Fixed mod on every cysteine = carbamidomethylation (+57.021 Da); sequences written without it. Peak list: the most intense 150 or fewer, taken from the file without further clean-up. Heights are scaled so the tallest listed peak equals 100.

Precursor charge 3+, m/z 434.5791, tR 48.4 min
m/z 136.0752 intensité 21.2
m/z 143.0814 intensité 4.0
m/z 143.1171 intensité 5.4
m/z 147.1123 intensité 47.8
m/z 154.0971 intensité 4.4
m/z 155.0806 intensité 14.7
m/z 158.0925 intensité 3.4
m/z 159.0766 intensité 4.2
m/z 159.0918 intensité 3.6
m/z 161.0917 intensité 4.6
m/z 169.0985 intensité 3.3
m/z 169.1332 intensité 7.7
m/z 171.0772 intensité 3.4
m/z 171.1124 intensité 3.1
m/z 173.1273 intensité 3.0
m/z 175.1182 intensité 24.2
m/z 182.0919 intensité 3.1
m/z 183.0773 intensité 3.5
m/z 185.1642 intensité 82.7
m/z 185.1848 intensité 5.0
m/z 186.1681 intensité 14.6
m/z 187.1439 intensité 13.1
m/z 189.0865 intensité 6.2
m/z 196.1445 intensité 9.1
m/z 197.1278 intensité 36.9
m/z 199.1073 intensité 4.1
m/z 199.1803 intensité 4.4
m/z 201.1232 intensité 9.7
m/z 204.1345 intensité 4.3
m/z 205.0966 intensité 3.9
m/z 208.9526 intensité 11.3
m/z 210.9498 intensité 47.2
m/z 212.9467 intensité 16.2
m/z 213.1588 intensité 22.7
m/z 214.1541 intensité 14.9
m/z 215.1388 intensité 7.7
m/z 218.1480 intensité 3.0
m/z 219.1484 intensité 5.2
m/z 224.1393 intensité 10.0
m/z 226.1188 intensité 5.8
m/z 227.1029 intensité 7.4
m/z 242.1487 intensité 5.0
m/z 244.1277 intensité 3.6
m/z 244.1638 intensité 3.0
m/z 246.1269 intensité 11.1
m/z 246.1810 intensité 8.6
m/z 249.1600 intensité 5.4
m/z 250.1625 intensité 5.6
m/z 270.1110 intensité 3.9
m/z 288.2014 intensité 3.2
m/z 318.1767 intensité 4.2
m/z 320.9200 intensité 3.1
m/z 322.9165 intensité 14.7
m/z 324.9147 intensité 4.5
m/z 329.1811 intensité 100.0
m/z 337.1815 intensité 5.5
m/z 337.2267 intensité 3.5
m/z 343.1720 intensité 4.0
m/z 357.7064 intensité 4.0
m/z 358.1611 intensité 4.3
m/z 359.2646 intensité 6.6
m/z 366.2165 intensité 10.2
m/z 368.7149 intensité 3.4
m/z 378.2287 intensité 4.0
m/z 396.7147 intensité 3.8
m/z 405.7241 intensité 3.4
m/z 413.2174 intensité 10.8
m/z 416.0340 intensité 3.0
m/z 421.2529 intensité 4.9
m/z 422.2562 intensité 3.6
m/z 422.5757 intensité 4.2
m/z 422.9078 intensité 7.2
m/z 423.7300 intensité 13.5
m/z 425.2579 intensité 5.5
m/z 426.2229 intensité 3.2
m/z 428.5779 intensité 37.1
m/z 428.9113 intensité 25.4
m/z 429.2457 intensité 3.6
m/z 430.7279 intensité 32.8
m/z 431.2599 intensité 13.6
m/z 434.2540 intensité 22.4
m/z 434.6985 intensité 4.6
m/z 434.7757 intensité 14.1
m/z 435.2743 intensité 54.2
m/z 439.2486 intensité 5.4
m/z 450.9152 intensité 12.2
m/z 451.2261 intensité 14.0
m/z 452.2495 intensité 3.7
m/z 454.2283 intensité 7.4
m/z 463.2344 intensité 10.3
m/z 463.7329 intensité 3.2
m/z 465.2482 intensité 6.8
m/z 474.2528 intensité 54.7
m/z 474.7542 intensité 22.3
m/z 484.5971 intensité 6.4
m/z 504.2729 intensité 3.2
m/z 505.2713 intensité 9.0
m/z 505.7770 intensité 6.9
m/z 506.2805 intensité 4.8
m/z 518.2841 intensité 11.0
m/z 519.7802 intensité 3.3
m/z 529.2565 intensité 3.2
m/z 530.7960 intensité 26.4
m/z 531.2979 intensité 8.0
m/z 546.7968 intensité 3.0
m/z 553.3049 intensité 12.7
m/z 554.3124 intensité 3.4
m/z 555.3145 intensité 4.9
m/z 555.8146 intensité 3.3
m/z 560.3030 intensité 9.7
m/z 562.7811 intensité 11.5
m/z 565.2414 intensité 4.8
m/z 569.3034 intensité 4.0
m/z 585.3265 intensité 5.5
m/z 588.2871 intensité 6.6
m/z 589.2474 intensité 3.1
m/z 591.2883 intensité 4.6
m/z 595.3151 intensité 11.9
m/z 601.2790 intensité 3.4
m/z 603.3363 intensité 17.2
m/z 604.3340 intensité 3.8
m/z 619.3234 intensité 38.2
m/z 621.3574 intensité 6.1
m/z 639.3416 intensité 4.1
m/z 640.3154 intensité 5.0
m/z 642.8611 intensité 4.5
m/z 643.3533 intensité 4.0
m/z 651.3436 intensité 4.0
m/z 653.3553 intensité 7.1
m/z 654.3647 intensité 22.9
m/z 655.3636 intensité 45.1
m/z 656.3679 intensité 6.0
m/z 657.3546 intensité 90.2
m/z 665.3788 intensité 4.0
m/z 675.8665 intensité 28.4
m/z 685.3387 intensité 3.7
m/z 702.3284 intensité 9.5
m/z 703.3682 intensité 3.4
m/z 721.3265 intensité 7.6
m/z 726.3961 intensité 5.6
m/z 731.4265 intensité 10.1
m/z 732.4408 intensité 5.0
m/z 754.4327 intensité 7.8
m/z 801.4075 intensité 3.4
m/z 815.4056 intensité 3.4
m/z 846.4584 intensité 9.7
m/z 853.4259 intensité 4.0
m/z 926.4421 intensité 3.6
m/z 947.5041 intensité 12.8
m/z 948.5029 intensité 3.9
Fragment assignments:
147.1123,y1
246.1810,y2
359.2646,y3
603.3363,y5
731.4265,y6
366.2165,y6 2+
846.4584,y7
423.7300,y7 2+
947.5041,y8
474.2528,y8 2+
530.7960,y9 2+
242.1487,b2
585.3265,y5-H2O
357.7064,y6-NH3 2+
465.2482,y8-H2O 2+
224.1393,b2-H2O
337.2267,b3-H2O
439.2486,b4-NH3
405.7241,b7-H2O 2+
926.4421,b8-NH3
463.2344,b8-H2O 2+
519.7802,b9-H2O 2+
569.3034,b10-H2O 2+
214.1541,a2
428.5779,p-H2O 3+
358.1611,internal-EDL
428.9113,p-H2O 3+ isotope
429.2457,p-H2O 3+ 2nd isotope
463.7329,b8-H2O 2+ isotope
474.7542,y8 2+ isotope
531.2979,y9 2+ isotope
604.3340,y5 isotope
948.5029,y8 isotope
Leading candidate: QIITDKEDLVK (prob. 99%)
Modified residues: none
Calculated mass: 1300.7238 Da
Mass error: -6.4 ppm
Intensity explained: 24%
Backbone bonds with an ion: 8 of 10
Precursor neutral mass: 1300.715 Da
Order taken from the database: Q1-I2, E7-D8
Looks chimeric with: VIPELNGK, charge 2, m/z 435.26; its peaks: y2 204.1345, b2 213.1588, y3 318.1767, y4 431.2599, y5 560.3030, y6 657.3546

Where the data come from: The specimen is from Cricetulus griseus. Sample conditions: strain: CHO-K1 (monoclonal antibody producing); material: cells; medium: SFM-II; treatment: temperature shift to 31 °C. Proteolysis was carried out with trypsin. The fragmentation method was HCD, and the measurements were made on Orbitrap Eclipse.